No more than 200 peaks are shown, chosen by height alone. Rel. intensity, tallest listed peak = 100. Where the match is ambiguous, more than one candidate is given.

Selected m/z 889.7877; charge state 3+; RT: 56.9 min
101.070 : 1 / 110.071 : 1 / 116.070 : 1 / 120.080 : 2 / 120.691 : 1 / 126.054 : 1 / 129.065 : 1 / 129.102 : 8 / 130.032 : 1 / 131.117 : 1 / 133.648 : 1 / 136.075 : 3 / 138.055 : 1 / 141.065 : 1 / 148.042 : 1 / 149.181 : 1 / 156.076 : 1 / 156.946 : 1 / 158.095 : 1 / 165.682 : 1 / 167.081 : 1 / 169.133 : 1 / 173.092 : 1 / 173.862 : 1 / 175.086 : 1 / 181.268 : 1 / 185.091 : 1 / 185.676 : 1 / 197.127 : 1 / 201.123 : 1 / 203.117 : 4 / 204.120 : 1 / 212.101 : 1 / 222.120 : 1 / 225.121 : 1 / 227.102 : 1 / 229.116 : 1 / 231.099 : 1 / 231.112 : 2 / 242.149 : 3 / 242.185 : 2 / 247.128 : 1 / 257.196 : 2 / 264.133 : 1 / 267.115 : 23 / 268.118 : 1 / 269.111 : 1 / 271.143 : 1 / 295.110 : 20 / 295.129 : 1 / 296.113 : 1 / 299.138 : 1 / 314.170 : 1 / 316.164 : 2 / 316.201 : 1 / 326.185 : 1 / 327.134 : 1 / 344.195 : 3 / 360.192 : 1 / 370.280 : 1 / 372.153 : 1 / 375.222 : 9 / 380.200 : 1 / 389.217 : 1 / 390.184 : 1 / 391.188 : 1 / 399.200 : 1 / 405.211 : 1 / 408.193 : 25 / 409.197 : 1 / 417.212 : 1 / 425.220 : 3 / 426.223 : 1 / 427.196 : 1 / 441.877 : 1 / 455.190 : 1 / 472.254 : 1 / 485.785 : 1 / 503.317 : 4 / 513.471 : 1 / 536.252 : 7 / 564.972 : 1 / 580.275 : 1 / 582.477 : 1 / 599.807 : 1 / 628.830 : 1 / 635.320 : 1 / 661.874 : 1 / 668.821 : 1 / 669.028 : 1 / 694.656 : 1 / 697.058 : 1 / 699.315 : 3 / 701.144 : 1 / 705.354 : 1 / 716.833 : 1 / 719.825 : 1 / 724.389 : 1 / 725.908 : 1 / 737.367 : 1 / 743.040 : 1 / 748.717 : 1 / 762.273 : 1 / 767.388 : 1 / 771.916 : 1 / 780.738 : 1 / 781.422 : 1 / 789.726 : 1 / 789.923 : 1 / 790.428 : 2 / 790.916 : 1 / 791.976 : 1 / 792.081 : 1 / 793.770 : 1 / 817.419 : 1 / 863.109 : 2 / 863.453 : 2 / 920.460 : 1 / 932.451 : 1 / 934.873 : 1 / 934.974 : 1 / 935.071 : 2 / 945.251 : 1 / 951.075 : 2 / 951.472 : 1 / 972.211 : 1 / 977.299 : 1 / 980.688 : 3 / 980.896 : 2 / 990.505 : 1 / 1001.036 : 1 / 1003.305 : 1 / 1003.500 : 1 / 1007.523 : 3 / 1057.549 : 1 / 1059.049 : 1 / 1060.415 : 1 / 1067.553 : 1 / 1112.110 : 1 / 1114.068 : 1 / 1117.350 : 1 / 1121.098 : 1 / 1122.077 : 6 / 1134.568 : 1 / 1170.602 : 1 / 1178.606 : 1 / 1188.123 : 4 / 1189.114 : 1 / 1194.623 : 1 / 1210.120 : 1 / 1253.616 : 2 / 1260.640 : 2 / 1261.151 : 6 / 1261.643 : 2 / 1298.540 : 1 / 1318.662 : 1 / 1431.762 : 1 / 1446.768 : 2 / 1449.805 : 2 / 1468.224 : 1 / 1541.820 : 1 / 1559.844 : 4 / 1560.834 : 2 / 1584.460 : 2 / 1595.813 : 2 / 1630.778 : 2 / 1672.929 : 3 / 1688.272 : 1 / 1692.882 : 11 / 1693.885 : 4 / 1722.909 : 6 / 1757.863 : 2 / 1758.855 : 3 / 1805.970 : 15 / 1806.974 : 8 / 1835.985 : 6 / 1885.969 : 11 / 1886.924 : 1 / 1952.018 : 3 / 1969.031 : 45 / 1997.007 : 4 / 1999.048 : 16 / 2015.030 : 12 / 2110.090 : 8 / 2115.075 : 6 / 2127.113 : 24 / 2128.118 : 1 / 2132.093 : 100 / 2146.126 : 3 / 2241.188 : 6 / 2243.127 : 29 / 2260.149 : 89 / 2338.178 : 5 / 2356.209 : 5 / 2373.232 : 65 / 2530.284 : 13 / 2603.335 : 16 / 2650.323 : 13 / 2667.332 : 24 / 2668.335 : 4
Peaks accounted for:
- 247.128: y2 +LD
- 375.222: y3 +K
- 503.317: y4 +K
- 1449.805: y12
- 789.923: y13 2+ +E
- 1692.882: y14 +N
- 1805.970: y15 +L
- 1969.031: y16 +Y
- 2132.093: y17 +Y
- 2260.149: y18 +Q
- 2373.232: y19 +L
- 295.110: b2 +M[Oxidation]F
- 408.193: b3 +L
- 536.252: b4 +Q
- 699.315: b5 +Y
- 229.116: y2-H2O
- 1952.018: y16-NH3
- 2115.075: y17-NH3
- 1057.549: y17-H2O 2+
- 2243.127: y18-NH3
- 2356.209: y19-NH3
- 1178.606: y19-NH3 2+
- 231.112: b2-CH4SO
- 344.195: b3-CH4SO
- 390.184: b3-H2O
- 472.254: b4-CH4SO
- 635.320: b5-CH4SO
- 267.115: a2
- 380.200: a3
- 2667.332: p
- 242.149: int. LQ
- 242.185: int. LK
- 257.196: int. KK
- 299.138: int. YY-CO
- 327.134: int. YY
- 370.280: int. LKK
- 372.153: int. NEQ
- 389.217: int. FLQ
- 405.211: int. LQY
- 455.190: int. QYY
- 101.070: imm(Q)
- 120.080: imm(F)
- 136.075: imm(Y)
- 268.118: a2 iso1
- 296.113: b2 iso1
- 391.188: b3-H2O iso1
- 409.197: b3 iso1
- 1693.885: y14 iso1
- 1806.974: y15 iso1
- 2668.335: p iso1
Interpretation: M[Oxidation]FLQYYLNEQGERVYTLKKLD 0.99
Modified residues: oxidation on M1 | Chemical formula: C122H187N29O36S | Mass error: -0.1 ppm | Bonds covered: 11 of 20 | From protein: H/ACA ribonucleoprotein complex subunit 3 (NOP10, Q3ZBF2) | Location: 1-21 | Neutral mass: 2666.341 Da | Residues whose order the peaks leave open: M1-F2, Q10-L17, L20-D21

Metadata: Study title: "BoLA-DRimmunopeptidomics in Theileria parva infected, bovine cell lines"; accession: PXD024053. This one is from Bos taurus. These are peptides measured without any protease digest.